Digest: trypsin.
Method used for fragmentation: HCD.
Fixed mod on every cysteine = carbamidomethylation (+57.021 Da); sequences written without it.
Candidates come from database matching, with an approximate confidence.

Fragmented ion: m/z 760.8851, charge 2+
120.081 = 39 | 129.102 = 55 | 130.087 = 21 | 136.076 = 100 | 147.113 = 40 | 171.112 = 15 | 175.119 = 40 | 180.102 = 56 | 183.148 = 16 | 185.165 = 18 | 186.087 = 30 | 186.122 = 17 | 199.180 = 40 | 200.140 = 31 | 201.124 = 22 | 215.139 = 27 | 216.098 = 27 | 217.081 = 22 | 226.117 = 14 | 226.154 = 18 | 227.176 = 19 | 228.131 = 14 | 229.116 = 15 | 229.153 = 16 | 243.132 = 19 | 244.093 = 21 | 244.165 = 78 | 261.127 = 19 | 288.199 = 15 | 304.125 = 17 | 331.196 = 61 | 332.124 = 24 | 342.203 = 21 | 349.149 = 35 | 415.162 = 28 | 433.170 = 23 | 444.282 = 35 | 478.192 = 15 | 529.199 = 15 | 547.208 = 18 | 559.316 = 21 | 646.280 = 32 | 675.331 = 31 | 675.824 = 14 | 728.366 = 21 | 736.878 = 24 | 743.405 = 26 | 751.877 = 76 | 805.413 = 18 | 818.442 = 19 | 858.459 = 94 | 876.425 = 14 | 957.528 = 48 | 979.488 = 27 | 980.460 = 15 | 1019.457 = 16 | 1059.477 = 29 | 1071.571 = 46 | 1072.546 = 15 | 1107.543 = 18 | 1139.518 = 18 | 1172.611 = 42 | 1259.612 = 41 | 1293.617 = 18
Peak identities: y1 147.113, y2 244.165, y3 331.196, y4 444.282, y5 559.316, y8 858.459, y9 957.528, y10 1071.571, y11 1172.611, b2 186.087, b3 349.149, y1-H2O 129.102, y1-NH3 130.087, y2-H2O 226.154, b3-NH3 332.124, b4-NH3 433.170, b5-NH3 547.208, b6-NH3 646.280, b10-H2O 1059.477, b12-H2O 1259.612, prec-H2O++ 751.877, int(IS) 201.124, int(TN) 216.098, int(LD) 229.116, int(LDI) 342.203, imm(Y) 136.076
Peptide candidates:
  QGYTNVDALDISPK (99%)
Mods: none
Error: +2.5 ppm
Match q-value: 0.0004
Precursor neutral mass: 1519.756 Da